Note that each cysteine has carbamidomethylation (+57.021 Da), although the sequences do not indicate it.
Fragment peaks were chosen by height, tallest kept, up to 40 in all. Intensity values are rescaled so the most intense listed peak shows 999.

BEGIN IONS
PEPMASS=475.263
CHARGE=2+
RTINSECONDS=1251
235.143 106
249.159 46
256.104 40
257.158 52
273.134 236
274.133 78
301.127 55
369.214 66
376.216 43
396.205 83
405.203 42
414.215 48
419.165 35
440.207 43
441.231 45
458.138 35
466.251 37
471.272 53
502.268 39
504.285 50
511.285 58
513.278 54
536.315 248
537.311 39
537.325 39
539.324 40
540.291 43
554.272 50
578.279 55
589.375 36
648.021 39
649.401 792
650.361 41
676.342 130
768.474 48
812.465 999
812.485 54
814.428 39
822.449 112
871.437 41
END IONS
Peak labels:
* 536.315 = y4
* 649.401 = y5
* 812.465 = y6
* 301.127 = b2
* 414.215 = b3
* 676.342 = b5
* 257.158 = y2-NH3
* 396.205 = b3-H2O
* 273.134 = a2
Best candidate: HYIYVVR (confident)
Modified residues: none
Formula: C46H68N12O10
Calculated monoisotopic mass: 948.5181 Da
Matched intensity: 63%
Bonds covered: 4 of 6
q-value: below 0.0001
Neutral mass: 948.511 Da
Stretches of unproven order: Y4-V5, V6-R7

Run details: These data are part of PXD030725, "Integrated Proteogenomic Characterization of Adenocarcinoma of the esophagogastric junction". The sample material stems from Homo sapiens. Sample details: material: esophagogastric junction tissue. Digested with trypsin. Data acquired on autoflex.